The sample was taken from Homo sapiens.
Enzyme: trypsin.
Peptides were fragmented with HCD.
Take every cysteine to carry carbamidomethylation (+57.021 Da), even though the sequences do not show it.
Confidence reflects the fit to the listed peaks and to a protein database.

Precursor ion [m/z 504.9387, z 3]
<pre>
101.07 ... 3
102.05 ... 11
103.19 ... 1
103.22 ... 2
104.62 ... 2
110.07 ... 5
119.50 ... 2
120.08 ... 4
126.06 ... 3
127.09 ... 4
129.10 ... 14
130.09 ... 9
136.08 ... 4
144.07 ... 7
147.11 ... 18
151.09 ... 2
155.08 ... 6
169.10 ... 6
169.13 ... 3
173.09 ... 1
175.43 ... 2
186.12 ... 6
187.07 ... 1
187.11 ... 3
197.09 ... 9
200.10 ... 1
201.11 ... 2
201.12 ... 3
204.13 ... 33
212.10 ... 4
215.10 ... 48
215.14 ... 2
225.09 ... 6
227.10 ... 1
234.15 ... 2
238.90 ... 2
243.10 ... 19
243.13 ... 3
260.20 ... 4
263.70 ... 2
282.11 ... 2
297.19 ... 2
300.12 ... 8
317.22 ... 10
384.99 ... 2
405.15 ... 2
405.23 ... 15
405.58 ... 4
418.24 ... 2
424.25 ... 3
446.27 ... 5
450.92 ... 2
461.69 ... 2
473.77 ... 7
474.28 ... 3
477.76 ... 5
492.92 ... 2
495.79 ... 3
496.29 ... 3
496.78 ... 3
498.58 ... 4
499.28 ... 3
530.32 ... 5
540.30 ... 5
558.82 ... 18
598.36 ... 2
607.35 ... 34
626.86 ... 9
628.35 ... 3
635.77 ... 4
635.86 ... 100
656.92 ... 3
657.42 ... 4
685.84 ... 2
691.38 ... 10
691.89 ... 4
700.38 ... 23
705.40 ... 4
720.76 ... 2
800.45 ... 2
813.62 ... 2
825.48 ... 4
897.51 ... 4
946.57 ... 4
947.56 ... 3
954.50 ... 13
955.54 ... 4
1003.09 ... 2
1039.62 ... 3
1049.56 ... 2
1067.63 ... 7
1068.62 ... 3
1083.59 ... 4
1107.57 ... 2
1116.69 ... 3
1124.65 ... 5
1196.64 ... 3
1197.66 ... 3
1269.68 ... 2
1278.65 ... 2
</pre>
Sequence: (+42.01)-AEGPGLSRTGVELGK (firm)
PTMs: acetylation on the N-terminus; Error: -0.1 ppm; Backbone bonds with an ion: 8 of 14; Protein: Filamin-A (FLNA, P21333); Residues: 877-891; Organism: Homo sapiens; Measured neutral mass: 1511.794 Da
Fragment matches: 102.05 immonium E; 127.09 internal GP-CO; 129.10 y1-H2O; 130.09 y1-NH3; 147.11 y1; 155.08 internal GP; 186.12 y2-H2O; 187.07 internal EG; 187.11 y2-NH3; 201.12 internal LS; 204.13 y2; 212.10 internal GPG; 215.10 a2; 215.14 internal EL-CO; 225.09 b2-H2O; 243.10 b2; 243.13 internal EL; 282.11 b3-H2O; 300.12 b3; 317.22 y3; 405.23 y12 3+; 473.77 y9 2+; 558.82 y11 2+; 607.35 y12 2+; 626.86 y13-H2O 2+; 635.86 y13 2+; 691.38 y14-H2O 2+; 700.38 y14 2+